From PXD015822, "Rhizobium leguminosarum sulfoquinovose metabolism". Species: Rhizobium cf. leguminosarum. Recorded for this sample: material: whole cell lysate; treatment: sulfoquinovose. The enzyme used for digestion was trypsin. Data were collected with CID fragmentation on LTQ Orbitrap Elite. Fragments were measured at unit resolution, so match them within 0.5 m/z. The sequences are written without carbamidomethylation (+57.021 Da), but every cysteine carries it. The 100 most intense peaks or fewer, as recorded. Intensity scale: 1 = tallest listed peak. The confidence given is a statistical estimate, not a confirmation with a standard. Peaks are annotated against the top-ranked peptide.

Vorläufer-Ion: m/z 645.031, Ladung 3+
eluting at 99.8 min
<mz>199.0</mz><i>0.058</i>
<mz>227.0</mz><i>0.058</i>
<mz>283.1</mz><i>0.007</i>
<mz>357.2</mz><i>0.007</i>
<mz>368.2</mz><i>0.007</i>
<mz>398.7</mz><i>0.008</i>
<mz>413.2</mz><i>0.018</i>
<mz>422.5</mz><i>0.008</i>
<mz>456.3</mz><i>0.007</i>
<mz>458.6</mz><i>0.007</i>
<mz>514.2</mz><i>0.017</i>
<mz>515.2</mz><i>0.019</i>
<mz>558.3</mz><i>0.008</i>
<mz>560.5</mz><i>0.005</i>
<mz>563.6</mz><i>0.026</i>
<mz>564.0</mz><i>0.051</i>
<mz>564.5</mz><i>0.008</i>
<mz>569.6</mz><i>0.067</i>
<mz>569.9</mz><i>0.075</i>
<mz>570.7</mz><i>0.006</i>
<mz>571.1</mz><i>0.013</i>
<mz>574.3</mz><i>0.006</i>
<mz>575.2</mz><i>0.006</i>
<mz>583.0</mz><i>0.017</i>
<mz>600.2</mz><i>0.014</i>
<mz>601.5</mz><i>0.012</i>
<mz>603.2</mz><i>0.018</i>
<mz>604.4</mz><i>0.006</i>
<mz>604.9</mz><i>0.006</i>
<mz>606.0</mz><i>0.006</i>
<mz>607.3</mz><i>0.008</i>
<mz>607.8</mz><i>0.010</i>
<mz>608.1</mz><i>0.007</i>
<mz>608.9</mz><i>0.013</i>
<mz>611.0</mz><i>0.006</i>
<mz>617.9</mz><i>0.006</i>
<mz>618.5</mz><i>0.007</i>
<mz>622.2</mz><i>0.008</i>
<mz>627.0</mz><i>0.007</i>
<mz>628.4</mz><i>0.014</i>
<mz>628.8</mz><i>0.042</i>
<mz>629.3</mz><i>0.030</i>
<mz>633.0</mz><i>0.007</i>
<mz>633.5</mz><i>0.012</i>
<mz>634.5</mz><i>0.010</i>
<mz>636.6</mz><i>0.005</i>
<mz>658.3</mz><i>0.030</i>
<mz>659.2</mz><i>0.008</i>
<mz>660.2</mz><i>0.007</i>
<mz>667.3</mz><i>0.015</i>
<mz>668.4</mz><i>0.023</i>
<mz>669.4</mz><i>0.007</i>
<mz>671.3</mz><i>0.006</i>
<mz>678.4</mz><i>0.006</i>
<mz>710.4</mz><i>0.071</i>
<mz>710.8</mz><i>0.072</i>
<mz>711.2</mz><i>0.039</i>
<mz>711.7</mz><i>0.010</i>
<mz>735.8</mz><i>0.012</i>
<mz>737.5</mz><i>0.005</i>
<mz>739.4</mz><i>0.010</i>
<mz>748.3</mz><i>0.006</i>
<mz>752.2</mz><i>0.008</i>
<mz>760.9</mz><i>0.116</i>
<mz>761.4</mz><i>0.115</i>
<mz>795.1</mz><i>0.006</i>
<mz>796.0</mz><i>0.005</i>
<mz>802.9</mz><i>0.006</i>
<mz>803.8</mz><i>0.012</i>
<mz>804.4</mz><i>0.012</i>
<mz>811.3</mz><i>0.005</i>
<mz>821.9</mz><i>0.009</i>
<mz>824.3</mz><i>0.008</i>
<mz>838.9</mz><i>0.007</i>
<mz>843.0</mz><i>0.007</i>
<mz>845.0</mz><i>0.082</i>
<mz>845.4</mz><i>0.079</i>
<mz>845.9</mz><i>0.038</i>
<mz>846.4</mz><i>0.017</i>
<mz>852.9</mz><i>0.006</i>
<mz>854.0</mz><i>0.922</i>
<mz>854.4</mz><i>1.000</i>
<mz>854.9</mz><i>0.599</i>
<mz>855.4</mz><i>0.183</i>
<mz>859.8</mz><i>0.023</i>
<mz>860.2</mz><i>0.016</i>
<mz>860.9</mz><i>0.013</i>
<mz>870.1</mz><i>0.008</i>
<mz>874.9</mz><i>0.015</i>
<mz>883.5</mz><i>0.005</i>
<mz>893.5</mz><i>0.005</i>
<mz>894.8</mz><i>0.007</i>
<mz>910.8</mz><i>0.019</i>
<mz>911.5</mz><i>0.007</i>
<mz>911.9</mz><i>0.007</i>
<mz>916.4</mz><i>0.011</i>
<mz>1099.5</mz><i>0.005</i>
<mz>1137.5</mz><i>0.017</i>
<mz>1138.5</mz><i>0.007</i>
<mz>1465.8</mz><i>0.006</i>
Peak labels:
668.4  y_6
628.8  y_11++
710.8  y_12++
760.9  y_13++
854.4  y_14++
845.0  y_14-H2O++
199.0  a_2
669.4  y_6 isotope
First choice: LIWTYFEALKPDVLPK, probability 0.99
Calculated monoisotopic mass: 1932.0761 Da | Share of listed intensity explained: 31% | Observed mass: 1932.071 Da